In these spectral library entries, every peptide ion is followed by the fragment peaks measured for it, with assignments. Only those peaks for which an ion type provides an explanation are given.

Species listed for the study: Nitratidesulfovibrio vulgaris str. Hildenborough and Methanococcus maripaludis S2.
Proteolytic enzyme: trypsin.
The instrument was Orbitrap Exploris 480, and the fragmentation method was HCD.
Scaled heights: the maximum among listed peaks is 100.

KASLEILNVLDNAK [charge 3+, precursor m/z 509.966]
pico 642.383 intens. 100 [b6+]; pico 560.306 intens. 79 [y5+]; pico 773.417 intens. 52 [y7+]; pico 447.221 intens. 50 [y4+];
pico 529.299 intens. 50 [b5+]; pico 659.377 intens. 29 [y6+]; pico 755.468 intens. 21 [b7+]; pico 332.193 intens. 16 [y3+];
pico 129.102 intens. 16 [y1-H2O+]; pico 756.384 intens. 15 [y7-NH3+]; pico 186.124 intens. 13 [internal NV-CO]; pico 614.388 intens. 13 [a6+];
pico 624.370 intens. 11 [b6-H2O+]; pico 228.136 intens. 10 [internal LN]; pico 400.256 intens. 8 [b4+]; pico 214.120 intens. 7 [internal NV];
pico 852.488 intens. 7 [b8-NH3+]; pico 218.151 intens. 7 [y2+]; pico 343.161 intens. 7 [internal LDN]; pico 147.114 intens. 7 [y1+];
pico 886.506 intens. 6 [y8+]; pico 430.195 intens. 5 [y4-NH3+]; pico 443.249 intens. 5 [internal SLEI]; pico 727.469 intens. 5 [a7+];
pico 414.199 intens. 5 [internal LDNA]; pico 102.055 intens. 5 [E immonium]; pico 230.079 intens. 4 [internal DN]; pico 330.167 intens. 4 [internal SLE]
Est. probability: 99%

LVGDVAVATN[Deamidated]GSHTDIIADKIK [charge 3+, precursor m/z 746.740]
pico 185.165 intens. 100 [a2+]; pico 1013.530 intens. 68 [y20++]; pico 877.971 intens. 59 [y17++]; pico 792.917 intens. 55 [y15++];
pico 213.160 intens. 45 [b2+]; pico 842.452 intens. 39 [y16++]; pico 757.398 intens. 33 [y14++]; pico 385.209 intens. 30 [b4+];
pico 706.874 intens. 24 [y13++]; pico 129.102 intens. 24 [y1-H2O+]; pico 272.125 intens. 23 [internal VGD]; pico 343.162 intens. 23 [internal GDVA];
pico 649.361 intens. 20 [y12++]; pico 927.504 intens. 16 [y18++]; pico 1004.525 intens. 15 [y20-H2O++]; pico 1412.746 intens. 15 [y13+];
pico 1513.789 intens. 12 [y14+]; pico 783.913 intens. 12 [y15-H2O++]; pico 1297.714 intens. 12 [y12+]; pico 868.965 intens. 11 [y17-H2O++];
pico 1584.830 intens. 11 [y15+]; pico 388.293 intens. 11 [y3+]; pico 555.317 intens. 10 [b6+]; pico 1016.604 intens. 10 [y9+];
pico 143.118 intens. 9 [internal VA-CO]; pico 171.113 intens. 9 [internal VA]; pico 574.362 intens. 9 [y5+]; pico 270.182 intens. 8 [b3+];
pico 687.443 intens. 8 [y6+]; pico 800.527 intens. 8 [y7+]; pico 371.193 intens. 7 [internal VGDV]; pico 484.277 intens. 7 [b5+];
pico 833.445 intens. 7 [y16-H2O++]
Est. probability: 99%